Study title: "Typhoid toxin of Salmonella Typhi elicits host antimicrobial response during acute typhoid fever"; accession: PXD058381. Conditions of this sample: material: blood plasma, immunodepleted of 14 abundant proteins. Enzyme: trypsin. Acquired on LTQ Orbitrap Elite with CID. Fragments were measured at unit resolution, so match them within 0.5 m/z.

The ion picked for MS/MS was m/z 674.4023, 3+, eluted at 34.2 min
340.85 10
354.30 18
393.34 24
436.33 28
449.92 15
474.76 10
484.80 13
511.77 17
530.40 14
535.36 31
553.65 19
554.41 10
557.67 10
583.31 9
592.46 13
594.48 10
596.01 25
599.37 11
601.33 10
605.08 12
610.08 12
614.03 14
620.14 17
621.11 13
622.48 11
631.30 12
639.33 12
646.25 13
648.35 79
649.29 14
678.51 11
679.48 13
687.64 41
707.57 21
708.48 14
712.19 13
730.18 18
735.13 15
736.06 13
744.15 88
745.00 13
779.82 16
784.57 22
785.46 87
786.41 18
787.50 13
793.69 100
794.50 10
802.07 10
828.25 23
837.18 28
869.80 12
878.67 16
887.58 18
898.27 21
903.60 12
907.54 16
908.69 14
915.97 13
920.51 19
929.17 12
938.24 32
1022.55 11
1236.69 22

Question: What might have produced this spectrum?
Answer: RPVKLLSGGNTLHLVSTTK
Conf.: 99%

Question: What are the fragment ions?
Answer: 354.30 b6^2+, 393.34 y7^2+, 436.33 y4, 449.92 y8^2+, 511.77 b10^2+, 535.36 y5, 557.67 y10^2+, 594.48 b5, 648.35 y6, 649.29 y6 isotope, 687.64 b13^2+, 707.57 b6, 735.13 b14-18^2+, 744.15 b14^2+, 785.46 y7, 786.41 y7 isotope, 793.69 b15^2+, 837.18 b16^2+, 887.58 b17^2+, 938.24 b18^2+, 1022.55 b10, 1236.69 b12

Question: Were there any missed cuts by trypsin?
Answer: 1; cleavage was missed after K4.

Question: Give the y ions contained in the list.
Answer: y4, y5, y6, y7, y8 and y10.